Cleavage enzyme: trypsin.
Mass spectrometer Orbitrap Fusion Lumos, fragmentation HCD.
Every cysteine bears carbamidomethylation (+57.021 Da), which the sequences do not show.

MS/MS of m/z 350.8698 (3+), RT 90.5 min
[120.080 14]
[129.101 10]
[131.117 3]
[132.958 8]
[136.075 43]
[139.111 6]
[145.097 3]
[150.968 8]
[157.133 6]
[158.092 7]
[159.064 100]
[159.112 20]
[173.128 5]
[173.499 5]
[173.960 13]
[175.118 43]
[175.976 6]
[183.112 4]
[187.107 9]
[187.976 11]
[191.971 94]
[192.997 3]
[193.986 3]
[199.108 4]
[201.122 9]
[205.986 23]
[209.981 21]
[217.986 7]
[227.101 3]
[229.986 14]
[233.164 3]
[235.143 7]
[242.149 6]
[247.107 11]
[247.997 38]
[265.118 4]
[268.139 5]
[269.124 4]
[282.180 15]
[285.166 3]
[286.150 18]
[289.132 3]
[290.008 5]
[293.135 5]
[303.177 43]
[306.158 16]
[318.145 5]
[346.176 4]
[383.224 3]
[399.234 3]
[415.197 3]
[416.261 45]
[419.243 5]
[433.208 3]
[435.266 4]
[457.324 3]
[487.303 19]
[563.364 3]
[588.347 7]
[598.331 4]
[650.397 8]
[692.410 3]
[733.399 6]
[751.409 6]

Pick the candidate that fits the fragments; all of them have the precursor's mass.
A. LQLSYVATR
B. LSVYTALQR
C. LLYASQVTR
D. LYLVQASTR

Answer: B

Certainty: very high, 99%
Interpreted peaks: 136.08 is immonium Y, 158.09 is y1-17, 173.13 is a2, 175.12 is y1, 183.11 is b2-18, 201.12 is b2, 282.18 is b3-18, 285.17 is y2-18, 286.15 is y2-17, 303.18 is y2, 399.23 is y3-17, 416.26 is y3, 487.30 is y4, 588.35 is y5, 733.40 is y6-18, 751.41 is y6